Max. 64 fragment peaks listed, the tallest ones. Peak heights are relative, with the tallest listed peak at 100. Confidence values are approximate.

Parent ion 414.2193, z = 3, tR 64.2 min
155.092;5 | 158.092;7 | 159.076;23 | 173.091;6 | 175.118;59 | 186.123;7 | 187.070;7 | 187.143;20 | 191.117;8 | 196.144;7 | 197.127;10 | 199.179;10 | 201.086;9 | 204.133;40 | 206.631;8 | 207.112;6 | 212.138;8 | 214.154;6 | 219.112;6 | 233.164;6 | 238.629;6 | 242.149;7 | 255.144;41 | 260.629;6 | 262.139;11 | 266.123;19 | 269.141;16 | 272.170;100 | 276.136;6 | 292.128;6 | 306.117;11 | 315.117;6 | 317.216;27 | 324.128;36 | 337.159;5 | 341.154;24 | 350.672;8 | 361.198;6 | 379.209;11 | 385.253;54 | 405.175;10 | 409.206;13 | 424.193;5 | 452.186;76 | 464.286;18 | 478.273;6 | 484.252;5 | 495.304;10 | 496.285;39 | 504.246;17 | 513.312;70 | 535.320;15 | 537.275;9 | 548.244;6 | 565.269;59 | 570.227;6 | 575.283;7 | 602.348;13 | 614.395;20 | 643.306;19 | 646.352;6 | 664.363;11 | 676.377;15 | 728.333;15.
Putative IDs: {"DAHQLYQIPR": "secure, 99%"}
Monoisotopic mass: 1239.6360 Da
Mass error: +0.0 ppm
Share of listed intensity explained: 61%
Cleavages seen: 8 of 9
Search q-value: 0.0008
Assignments: 175.118: y(1), 272.170: y(2), 385.253: y(3), 513.312: y(4), 676.377: y(5), 187.070: b(2), 324.128: b(3), 452.186: b(4), 565.269: b(5), 728.333: b(6), 158.092: y(1)-17, 255.144: y(2)-17, 495.304: y(4)-18, 496.285: y(4)-17, 306.117: b(3)-18, 548.244: b(5)-17, 159.076: a(2), 424.193: a(4), 537.275: a(5), 214.154: internal QL-28, 242.149: internal QL, 266.123: internal HQ, 292.128: internal YQ, 337.159: internal AHQ, 379.209: internal HQL

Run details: Digest: trypsin. MS/MS acquired on Q Exactive.